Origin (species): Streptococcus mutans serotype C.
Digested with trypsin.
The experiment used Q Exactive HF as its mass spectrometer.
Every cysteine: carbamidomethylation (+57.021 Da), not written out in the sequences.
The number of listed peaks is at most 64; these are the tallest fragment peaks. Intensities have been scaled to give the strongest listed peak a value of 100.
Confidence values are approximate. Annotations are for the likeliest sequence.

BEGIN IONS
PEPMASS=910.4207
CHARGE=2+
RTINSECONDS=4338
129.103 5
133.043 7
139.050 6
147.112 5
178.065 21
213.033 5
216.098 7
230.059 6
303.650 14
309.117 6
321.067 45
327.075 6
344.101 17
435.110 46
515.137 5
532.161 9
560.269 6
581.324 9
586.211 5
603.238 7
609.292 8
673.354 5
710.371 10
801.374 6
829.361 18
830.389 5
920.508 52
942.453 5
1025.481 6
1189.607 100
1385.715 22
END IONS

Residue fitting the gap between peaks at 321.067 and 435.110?
The match is asparagine (N): gap 114.043, residue mass 114.043.

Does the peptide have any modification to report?
None.

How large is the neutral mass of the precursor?
Applying (m/z − 1.00728) × 2 yields 1818.827 Da.

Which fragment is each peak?
- y1, 147.11
- y5, 581.32
- y6, 710.37
- y8, 920.51
- y11, 1189.61
- y13, 1385.72
- y15++, 830.39
- b2, 321.07
- b3, 435.11
- b4, 532.16
- y1-H2O, 129.10
- b4-NH3, 515.14
- a1, 133.04
- internal PIEGY, 560.27
- internal PIEGYI, 673.35

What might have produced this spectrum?
CCNPVPGDPIEGYITK
Chance of being right: 0.99
Next best: -